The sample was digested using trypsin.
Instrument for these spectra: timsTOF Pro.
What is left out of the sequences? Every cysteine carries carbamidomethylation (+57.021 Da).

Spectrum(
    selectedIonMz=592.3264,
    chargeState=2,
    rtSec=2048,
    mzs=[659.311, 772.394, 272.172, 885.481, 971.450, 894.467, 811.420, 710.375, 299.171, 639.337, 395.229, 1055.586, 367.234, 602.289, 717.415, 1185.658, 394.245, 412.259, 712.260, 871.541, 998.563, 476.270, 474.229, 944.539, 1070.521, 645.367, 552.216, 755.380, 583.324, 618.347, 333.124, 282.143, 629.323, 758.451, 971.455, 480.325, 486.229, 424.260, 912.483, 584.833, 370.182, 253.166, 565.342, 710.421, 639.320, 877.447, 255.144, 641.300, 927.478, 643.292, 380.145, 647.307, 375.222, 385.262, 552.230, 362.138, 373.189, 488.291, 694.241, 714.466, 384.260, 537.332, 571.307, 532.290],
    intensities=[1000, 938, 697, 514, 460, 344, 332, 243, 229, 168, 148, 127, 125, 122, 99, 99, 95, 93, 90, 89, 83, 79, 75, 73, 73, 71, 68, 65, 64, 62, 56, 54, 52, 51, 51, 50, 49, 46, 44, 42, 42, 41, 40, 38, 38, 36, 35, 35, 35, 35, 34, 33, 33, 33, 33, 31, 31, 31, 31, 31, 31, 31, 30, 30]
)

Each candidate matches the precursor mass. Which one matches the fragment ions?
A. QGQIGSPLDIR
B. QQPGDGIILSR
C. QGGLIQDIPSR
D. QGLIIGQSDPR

QGLIIGQSDPR, option D. The b and y ions that match come to 2 for A, 1 for B, 2 for C and 12 for D.

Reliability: 99%
Marked peaks: 659.311: y6, 772.394: y7, 272.172: y2, 885.481: y8, 894.467: b9-H2O, 299.171: b3, 395.229: b4-NH3, 1055.586: y10, 602.289: y5, 394.245: b4-H2O, 412.259: b4, 998.563: y9, 474.229: y4, 583.324: precursor-H2O^2, 282.143: b3-NH3, 912.483: b9, 710.421: b7, 255.144: y2-NH3, 641.300: y6-H2O, 384.260: a4